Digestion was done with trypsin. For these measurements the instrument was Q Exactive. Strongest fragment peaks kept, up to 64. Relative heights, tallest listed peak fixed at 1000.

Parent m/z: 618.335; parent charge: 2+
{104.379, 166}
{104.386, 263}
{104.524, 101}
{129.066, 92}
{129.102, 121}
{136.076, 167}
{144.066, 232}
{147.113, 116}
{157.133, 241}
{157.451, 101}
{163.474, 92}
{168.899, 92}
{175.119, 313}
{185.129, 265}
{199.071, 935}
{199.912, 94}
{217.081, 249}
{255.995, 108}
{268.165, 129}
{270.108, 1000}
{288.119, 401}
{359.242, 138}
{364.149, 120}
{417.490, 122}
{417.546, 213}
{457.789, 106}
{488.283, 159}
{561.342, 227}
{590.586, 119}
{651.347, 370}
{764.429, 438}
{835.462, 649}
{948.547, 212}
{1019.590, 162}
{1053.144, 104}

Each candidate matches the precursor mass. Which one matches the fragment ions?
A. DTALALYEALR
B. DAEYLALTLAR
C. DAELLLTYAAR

The peptide is DTALALYEALR (A).

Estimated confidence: near certain, 99%
Ions assigned: Imm-Y = 136.08, internal AL-CO = 157.13, y(1) = 175.12, internal AL = 185.13, b(2)-H2O = 199.07, b(2) = 217.08, b(3)-H2O = 270.11, b(3) = 288.12, y(3) = 359.24, internal YEA = 364.15, y(4) = 488.28, y(5) = 651.35, y(6) = 764.43, y(7) = 835.46, y(8) = 948.55, y(9) = 1019.59